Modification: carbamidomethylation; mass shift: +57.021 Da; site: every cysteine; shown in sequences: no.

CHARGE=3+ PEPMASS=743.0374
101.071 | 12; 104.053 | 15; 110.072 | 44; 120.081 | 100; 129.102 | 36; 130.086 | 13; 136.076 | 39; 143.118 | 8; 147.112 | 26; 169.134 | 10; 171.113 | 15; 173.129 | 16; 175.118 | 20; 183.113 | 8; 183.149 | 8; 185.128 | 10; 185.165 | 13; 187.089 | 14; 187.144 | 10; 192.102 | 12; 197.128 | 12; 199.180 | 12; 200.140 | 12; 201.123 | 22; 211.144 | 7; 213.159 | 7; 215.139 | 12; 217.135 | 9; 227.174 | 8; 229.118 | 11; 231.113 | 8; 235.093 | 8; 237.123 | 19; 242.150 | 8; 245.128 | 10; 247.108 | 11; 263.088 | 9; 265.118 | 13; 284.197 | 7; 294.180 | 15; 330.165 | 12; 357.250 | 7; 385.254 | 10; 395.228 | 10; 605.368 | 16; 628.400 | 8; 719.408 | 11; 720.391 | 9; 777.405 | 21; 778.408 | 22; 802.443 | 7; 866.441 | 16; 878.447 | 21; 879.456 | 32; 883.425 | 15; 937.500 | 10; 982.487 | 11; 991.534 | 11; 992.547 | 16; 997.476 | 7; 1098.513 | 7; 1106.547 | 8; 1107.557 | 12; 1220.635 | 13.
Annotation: 147.112 y1 +K, 294.180 y2 +F, 395.228 y3 +T, 605.368 y5 +PL, 719.408 y6 +N, 866.441 y7 +M[Oxidation], 997.476 y8 +M, 1098.513 y9 +T, 229.118 b2 +EV, 883.425 b8, 982.487 b9 +V, 129.102 y1-H2O, 130.086 y1-NH3, 802.443 y7-CH4SO, 201.123 a2, 104.053 imm. M, 110.072 imm. H, 120.081 imm. F
Peptide matches:
- EVLEHFAGVFTMM[Oxidation]NPLTFK	fairly confident
Mods: oxidation on M13 | Formula: C103H155N23O28S2 | Calculated monoisotopic mass: 2226.0853 Da | Precursor error: +2.3 ppm | Bond coverage: 11 of 18 | Protein match: Transformation/transcription domain-associated protein (TRRAP, Q9Y4A5) | Position in protein: 630-648
Likely co-fragmented peptide: YTLDLTGGMFPLR, charge 2, m/z 742.39; its peaks: 175.118 y1, 265.118 b2, 385.254 y3, 777.405 y7, 878.447 y8, 991.534 y9

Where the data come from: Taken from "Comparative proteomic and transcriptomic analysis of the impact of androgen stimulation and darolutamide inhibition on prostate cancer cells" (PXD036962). The origin of the sample is Homo sapiens. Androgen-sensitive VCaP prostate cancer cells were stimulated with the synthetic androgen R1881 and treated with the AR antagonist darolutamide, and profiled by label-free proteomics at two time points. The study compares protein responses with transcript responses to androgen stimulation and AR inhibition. The sample: strain: VCaP; material: prostate cancer cell line. The protease here was trypsin. Spectra were acquired by HCD fragmentation; the instrument was Q Exactive Plus.